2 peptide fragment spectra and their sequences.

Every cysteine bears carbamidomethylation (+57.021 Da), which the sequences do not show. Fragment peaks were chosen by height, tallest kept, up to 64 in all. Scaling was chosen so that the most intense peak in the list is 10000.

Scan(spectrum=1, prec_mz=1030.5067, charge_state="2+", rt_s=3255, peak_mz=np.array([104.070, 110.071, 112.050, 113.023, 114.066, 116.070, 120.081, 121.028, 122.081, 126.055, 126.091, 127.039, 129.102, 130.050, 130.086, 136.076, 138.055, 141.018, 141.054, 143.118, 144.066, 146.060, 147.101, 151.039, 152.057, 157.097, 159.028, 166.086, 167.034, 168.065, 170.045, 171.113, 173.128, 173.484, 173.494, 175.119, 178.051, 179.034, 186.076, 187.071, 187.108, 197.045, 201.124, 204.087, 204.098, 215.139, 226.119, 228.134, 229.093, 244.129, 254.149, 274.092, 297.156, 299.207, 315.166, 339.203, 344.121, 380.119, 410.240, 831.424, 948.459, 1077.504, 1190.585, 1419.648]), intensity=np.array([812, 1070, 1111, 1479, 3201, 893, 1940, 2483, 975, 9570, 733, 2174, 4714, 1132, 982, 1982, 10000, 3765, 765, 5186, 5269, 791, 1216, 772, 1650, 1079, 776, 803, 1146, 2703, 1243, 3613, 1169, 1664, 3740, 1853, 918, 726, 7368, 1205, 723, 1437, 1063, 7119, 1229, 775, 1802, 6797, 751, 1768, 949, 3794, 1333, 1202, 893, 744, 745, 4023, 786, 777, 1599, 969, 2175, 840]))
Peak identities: a2+ 143.118; b2+ 171.113; y2-NH3+ 187.071; y2+ 204.098; b3+ 228.134; y8+ 948.459; y9+ 1077.504; y10+ 1190.585; y12+ 1419.648
Best hit: AVGVSLNNDLENREMTLNA
Confidence: probable, 85%
Alternatives: none
PTMs: none
Peptide ends: one end was not made by the enzyme

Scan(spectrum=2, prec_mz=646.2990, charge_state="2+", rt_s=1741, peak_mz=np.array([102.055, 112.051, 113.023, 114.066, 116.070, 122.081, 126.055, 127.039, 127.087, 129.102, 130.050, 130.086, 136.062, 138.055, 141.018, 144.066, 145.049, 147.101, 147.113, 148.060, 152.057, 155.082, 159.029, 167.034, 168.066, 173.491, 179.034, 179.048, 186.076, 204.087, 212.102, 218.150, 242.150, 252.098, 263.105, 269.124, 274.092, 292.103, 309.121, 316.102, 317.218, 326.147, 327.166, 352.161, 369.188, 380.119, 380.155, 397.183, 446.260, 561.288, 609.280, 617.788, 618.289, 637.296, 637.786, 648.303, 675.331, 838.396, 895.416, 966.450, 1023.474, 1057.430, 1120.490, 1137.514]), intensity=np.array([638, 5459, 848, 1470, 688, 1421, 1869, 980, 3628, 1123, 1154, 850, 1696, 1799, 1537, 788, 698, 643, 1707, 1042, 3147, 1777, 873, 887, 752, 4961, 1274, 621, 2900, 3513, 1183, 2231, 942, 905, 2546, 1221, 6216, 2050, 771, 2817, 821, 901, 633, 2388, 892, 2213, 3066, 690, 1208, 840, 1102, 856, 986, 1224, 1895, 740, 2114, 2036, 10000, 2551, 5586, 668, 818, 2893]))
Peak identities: imm(E) 102.055; a2+ 127.087; y1-H2O+ 129.102; y1-NH3+ 130.086; y1+ 147.113; b2+ 155.082; int(PN) 212.102; y2+ 218.150; b3-NH3+ 252.098; b3+ 269.124; b4-NH3+ 309.121; y3+ 317.218; b4+ 326.147; a5+ 369.188; b5-NH3+ 380.155; b5+ 397.183; y4+ 446.260; y5+ 561.288; y12-NH3++ 609.280; y12++ 617.788; y12++ M+1 618.289; precursor-H2O++ 637.296; precursor-NH3++ 637.786; y6+ 675.331; y7+ 838.396; y8+ 895.416; y9+ 966.450; y10+ 1023.474; b11-NH3+ 1057.430; y11-NH3+ 1120.490; y11+ 1137.514
Best hit: GPNGAGYNDEVAK
Confidence: secure, 99%
Alternatives: none
PTMs: none
Peptide ends: one end was not made by the enzyme

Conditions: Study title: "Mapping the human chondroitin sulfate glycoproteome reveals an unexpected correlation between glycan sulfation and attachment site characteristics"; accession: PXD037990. Two-step strong anion exchange enrichment of proteoglycans and tryptic glycopeptides from urine, chondroitinase ABC (30 s or 3 h) or heparinase II/III digestion; nano-LC C18 on Orbitrap Fusion, positive mode, multi-energy HCD MS/MS. Conditions of this sample: organism: Homo sapiens; material: urine; clinical group: healthy; extract: strong anion exchange enriched chondroitin sulfate glycopeptides. For digestion, trypsin was used. Data were collected with HCD fragmentation on Orbitrap Fusion.